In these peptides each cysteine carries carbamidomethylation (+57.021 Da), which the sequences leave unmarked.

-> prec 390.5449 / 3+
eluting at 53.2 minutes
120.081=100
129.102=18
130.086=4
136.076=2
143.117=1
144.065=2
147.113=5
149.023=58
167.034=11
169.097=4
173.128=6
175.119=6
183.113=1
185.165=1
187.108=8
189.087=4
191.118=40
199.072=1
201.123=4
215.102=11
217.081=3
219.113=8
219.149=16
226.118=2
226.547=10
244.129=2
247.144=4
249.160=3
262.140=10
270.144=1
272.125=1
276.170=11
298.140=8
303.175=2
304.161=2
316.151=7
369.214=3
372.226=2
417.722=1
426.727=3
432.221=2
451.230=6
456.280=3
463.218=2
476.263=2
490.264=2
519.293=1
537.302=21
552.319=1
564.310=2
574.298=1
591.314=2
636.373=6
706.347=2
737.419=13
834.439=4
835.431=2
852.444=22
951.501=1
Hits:
1. AFVDTVFKDK (0.99)
Mods: none | Molecular formula: C55H84N12O16 | Theoretical neutral mass: 1168.6128 Da | Precursor error: +0.0 ppm | Share of listed intensity explained: 73% | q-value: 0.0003 | Source protein: Uncharacterized protein (CBS1_04960, A0ABX5QRW9) | Measured neutral mass: 1168.613 Da | Order not fixed by the main ion series: A1-F2, F7-K8
Assignments:
120.081	immonium F
129.102	y1-H2O
130.086	y1-NH3
147.113	y1
173.128	internal TV-CO
183.113	internal TV-H2O
187.108	y3-NH3++
189.087	internal DT-CO
191.118	a2
199.072	internal DT-H2O
201.123	internal TV
215.102	internal VD
217.081	internal DT
219.113	b2
219.149	internal FV-CO
244.129	y2-H2O
247.144	internal FV
262.140	y2
276.170	internal FK
298.140	internal VDT-H2O
316.151	internal VDT
369.214	y6++
372.226	y3-H2O
417.722	y7-H2O++
426.727	y7++
463.218	internal FVDT
476.263	y8++
490.264	internal VFKD
519.293	y4-H2O
537.302	y4
636.373	y5
737.419	y6
834.439	y7-H2O
852.444	y7

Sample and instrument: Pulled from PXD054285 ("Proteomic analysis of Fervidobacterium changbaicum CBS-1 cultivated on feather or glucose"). Sample: Fervidobacterium changbaicum. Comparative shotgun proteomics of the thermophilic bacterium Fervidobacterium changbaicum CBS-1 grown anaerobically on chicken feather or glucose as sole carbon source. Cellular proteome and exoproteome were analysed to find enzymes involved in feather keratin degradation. For digestion, trypsin was used. Recorded on Orbitrap Exploris 480.